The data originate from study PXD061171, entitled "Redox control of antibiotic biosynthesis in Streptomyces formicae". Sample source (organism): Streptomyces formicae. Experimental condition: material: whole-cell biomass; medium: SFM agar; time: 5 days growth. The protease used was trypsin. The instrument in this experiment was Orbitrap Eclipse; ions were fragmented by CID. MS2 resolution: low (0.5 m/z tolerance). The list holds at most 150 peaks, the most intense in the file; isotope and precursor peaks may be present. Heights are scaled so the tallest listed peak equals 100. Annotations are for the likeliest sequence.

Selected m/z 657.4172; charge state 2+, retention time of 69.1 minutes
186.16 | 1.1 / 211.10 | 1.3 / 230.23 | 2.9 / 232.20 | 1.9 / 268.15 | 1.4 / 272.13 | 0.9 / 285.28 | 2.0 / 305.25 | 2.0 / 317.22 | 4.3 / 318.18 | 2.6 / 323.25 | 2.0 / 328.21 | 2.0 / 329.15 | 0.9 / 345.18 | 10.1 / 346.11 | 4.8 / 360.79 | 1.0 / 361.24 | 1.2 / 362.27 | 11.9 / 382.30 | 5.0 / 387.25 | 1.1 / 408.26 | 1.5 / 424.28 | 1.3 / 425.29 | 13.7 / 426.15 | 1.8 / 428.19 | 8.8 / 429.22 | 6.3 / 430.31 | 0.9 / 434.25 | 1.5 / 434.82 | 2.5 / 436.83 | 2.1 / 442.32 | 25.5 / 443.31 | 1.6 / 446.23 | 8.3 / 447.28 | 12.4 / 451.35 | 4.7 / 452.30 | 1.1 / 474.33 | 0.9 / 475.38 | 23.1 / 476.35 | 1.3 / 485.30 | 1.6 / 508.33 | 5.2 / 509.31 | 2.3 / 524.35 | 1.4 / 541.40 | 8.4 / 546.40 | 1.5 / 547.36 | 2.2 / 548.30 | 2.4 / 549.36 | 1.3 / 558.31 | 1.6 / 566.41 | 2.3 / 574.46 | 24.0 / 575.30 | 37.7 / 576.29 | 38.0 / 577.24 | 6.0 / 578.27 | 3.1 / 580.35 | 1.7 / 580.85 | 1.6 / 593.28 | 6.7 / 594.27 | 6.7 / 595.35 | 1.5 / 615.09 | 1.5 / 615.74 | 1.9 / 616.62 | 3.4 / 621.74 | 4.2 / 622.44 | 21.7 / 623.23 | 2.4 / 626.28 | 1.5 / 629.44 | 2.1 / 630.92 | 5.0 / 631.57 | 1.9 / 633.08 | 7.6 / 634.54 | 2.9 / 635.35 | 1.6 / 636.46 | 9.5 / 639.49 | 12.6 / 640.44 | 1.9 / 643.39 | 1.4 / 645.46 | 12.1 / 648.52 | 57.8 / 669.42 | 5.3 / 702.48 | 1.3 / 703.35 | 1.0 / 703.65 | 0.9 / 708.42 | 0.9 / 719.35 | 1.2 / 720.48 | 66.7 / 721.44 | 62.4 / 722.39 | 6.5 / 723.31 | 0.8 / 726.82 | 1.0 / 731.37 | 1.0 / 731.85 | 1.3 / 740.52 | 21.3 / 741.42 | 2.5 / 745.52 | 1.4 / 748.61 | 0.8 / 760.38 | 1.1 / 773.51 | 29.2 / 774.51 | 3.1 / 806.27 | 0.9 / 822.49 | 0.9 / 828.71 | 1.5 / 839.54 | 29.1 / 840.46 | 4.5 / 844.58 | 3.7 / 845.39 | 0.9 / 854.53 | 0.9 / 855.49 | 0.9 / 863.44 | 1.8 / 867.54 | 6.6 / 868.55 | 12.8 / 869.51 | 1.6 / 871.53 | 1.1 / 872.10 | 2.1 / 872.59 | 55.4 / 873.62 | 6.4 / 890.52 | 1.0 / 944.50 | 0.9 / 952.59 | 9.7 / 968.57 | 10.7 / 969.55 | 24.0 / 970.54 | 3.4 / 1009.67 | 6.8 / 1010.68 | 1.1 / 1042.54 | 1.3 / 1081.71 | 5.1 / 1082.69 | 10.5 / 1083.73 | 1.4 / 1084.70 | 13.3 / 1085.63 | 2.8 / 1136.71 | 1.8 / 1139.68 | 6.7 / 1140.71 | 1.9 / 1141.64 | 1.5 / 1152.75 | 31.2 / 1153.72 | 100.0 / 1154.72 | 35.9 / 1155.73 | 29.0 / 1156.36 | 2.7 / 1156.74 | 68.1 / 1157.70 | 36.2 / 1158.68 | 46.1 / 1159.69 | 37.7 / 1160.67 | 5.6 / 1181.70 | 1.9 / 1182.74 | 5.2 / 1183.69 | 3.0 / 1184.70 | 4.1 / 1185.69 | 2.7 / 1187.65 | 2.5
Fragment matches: 648.52 [p-H2O++] | 872.59 [b6] | 773.51 [b5] | 839.54 [y8] | 442.32 [y4] | 574.46 [b3] | 969.55 [b7] | 475.38 [b2] | 740.52 [y7] | 425.29 [y4-NH3] | 447.28 [a2] | 645.46 [b4] | 362.27 [b1] | 1082.69 [b8] | 345.18 [y3] | 952.59 [y9] | 541.40 [y5] | 1139.68 [b9] | 873.62 [b6 isotope] | 669.42 [y6] | 840.46 [y8 isotope] | 844.58 [a6] | 970.54 [b7 isotope] | 774.51 [b5 isotope] | 741.42 [y7 isotope] | 328.21 [y3-NH3] | 1140.71 [b9 isotope] | 426.15 [y4-NH3 isotope] | 443.31 [y4 isotope] | 1083.73 [b8 isotope] | 476.35 [b2 isotope]
Proposed sequence: [+304.2071]-GIVAQVPLGR (99%)
Molecular formula: C53[13C]7H105N15[15N]2O15
Monoisotopic mass: 1312.8152 Da
Precursor error: +3.6 ppm
Explained intensity: 31%
Backbone bonds with an ion: 9 of 9
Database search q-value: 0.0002
Protein: 3-oxoacyl-[acyl-carrier-protein] reductase (KY5_1720c, A0A291Q5D0)
Observed mass: 1312.820 Da
Order not fixed by the main ion series: none